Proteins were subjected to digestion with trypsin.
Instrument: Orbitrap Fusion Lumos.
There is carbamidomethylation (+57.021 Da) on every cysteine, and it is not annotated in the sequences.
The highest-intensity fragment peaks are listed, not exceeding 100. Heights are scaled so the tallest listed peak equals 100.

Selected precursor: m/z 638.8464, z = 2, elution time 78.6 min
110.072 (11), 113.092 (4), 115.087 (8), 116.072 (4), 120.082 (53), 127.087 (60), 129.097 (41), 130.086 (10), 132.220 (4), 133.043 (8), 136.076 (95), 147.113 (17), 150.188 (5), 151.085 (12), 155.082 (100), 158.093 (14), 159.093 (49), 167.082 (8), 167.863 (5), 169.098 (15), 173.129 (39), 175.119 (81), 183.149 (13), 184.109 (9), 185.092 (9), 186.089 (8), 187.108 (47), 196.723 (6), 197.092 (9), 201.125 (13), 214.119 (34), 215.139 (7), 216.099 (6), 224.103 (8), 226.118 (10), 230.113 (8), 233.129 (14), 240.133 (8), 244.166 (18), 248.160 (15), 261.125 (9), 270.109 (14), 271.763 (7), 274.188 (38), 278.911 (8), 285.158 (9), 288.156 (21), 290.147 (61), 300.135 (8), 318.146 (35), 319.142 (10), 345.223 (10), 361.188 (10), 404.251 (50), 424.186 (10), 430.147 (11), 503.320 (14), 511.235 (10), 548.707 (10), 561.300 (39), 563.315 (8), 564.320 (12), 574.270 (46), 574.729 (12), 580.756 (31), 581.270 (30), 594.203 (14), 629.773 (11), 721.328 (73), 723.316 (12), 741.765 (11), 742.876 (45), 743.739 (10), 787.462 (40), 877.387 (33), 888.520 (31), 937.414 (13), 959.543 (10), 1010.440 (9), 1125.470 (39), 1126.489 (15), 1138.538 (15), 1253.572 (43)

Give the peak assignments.
147.113 (y1) | 248.160 (y2) | 404.251 (y4) | 503.320 (y5) | 787.462 (y9) | 888.520 (y10) | 959.543 (y11) | 155.082 (b2) | 318.146 (b3) | 130.086 (y1-NH3) | 300.135 (b3-H2O) | 127.087 (a2) | 290.147 (a3) | 214.119 (int(GGV)) | 216.099 (int(TGG)) | 230.113 (int(ATG)) | 285.158 (int(GGVA)) | 136.076 (immonium Y)

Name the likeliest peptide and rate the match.
GPYATGGVAVGVTK - 99%

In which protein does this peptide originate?
Glucose-methanol-choline oxidoreductase N-terminal domain-containing protein (CKM354_000002600, A0A9P3FBG3, Cercospora kikuchii), residues 451 to 464; the same sequence is also encoded elsewhere (other genes: 1).